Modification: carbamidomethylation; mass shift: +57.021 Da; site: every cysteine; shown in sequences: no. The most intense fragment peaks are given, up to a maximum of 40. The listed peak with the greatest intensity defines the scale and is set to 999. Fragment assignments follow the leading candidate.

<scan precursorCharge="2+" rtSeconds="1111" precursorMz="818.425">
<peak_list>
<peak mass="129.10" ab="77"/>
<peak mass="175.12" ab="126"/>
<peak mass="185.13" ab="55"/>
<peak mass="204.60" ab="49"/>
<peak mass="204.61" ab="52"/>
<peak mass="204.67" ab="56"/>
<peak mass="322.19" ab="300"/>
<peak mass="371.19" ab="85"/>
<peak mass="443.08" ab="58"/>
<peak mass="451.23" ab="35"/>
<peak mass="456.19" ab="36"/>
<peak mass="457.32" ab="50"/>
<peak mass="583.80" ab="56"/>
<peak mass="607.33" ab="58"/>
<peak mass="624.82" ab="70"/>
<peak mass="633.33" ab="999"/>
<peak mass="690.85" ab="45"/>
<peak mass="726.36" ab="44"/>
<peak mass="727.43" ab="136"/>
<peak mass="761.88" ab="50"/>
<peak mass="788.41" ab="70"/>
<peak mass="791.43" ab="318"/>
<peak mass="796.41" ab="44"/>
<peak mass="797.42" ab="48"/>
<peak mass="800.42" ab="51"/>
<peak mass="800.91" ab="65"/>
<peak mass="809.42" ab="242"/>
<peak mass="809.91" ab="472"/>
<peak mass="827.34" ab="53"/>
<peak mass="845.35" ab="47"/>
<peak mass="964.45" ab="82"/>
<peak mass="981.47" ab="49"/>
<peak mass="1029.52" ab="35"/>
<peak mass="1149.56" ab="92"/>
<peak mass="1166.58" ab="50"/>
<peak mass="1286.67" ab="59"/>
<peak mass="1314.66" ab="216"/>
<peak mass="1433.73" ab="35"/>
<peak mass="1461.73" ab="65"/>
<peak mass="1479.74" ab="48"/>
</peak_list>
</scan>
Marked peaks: 175.12 (y1+) | 185.13 (b2+) | 322.19 (y2+) | 371.19 (b4+) | 451.23 (y3+) | 583.80 (y10++) | 607.33 (y4+) | 624.82 (y11-NH3++) | 633.33 (y11++) | 690.85 (y12++) | 726.36 (y13++) | 761.88 (y14++) | 809.42 (prec-H2O++) | 809.91 (prec-NH3++) | 964.45 (y8-NH3+) | 981.47 (y8+) | 1029.52 (b11+) | 1149.56 (y10-NH3+) | 1166.58 (y10+) | 1286.67 (a13+) | 1314.66 (b13+) | 1433.73 (a14+) | 1461.73 (b14+)
Match: LAADVGKSGTEREFR (99%)
Chemical formula: C69H114N22O24; Explained intensity: 73%; Bond coverage: 10 of 14; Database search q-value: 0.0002; Source protein: ADP/ATP translocase 3 (SLC25A6, P12236); Position in protein: 141-155; Organism: Homo sapiens; Measured neutral mass: 1634.835 Da

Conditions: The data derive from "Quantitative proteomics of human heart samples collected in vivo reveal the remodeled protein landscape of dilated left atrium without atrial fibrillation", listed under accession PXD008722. Species sampled: Homo sapiens. Conditions of this sample: material: right atrium biopsy; clinical group: mitral valve regurgitation; fraction: 12. Proteolysis: trypsin. The fragmentation method was HCD, and the measurements were made on Q Exactive.